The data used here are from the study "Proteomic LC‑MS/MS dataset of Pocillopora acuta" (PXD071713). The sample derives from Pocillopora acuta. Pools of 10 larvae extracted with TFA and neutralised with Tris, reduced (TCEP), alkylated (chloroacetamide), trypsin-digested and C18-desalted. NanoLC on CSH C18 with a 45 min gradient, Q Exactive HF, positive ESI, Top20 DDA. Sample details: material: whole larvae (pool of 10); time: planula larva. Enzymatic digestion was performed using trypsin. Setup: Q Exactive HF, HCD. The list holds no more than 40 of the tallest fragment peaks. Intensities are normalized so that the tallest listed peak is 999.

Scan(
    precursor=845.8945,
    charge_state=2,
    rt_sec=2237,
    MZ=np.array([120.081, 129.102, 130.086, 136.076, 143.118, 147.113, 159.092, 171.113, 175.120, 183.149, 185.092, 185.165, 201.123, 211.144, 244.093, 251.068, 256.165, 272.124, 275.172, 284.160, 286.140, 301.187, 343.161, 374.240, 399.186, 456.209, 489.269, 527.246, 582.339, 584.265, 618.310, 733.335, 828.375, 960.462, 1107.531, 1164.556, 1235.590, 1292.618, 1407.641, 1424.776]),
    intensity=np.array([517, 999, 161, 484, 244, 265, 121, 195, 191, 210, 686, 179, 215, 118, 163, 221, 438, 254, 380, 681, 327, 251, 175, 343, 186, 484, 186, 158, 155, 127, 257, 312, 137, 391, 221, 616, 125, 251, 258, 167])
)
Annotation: [(120.081, "F immonium"), (129.102, "y1-H2O"), (130.086, "y1-NH3"), (143.118, "internal AV-CO"), (147.113, "y1"), (171.113, "internal AV"), (185.092, "b2"), (201.123, "y2-NH3"), (244.093, "internal DGA"), (256.165, "a3"), (272.124, "internal VDG"), (275.172, "y3"), (284.160, "b3"), (286.140, "internal AVD"), (343.161, "internal NLD"), (374.240, "y4"), (399.186, "b4"), (456.209, "b5"), (489.269, "y5"), (527.246, "b6"), (584.265, "b7"), (618.310, "y6"), (733.335, "y7"), (960.462, "y9"), (1107.531, "y10"), (1164.556, "y11"), (1235.590, "y12"), (1292.618, "y13"), (1407.641, "y14")]
ID: [+42.0106]-AAVDGAGFNLDEDVGAK
Assignment confidence: 90%
Mods: acetylation on the N-terminus | Precursor mass error: -6.0 ppm | Matched intensity: 81% | Cleavages seen: 13 of 16 | Residues the ladder does not order: A1-A2, N9-L10, G15-A16